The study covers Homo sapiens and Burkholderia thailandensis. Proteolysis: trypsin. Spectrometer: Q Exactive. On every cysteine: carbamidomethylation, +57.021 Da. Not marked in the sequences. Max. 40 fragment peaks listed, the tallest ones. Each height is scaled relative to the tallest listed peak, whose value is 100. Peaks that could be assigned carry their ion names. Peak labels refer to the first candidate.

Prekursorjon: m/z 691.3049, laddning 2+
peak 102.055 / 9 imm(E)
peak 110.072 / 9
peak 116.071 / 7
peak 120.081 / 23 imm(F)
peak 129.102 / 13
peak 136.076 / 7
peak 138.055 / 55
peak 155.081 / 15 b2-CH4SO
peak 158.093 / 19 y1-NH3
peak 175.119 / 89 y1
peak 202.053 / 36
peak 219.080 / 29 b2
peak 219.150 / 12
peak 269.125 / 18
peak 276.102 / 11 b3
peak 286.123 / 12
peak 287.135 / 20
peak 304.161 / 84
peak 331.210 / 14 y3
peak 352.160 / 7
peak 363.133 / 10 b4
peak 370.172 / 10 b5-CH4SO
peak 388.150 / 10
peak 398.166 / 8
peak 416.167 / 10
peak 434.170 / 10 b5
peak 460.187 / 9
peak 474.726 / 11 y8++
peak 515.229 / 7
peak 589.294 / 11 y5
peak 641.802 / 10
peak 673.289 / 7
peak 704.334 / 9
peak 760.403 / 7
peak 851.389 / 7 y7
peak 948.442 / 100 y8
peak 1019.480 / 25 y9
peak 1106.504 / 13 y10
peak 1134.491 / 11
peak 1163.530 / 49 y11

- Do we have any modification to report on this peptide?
  Affirmative: oxidation on M2.

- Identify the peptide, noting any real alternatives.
  AM(+15.99)GSAPFDEEGVR
Posterior probability: 0.99

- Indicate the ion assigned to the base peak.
  That's y8 at m/z 948.442, in other words the last 8 residues (PFDEEGVR), charge 1+.

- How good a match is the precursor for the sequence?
  Error -2.0 ppm vs. calculated m/z 691.3063.

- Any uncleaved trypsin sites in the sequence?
  No, none.

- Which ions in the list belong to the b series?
  b2, b3, b4 and b5.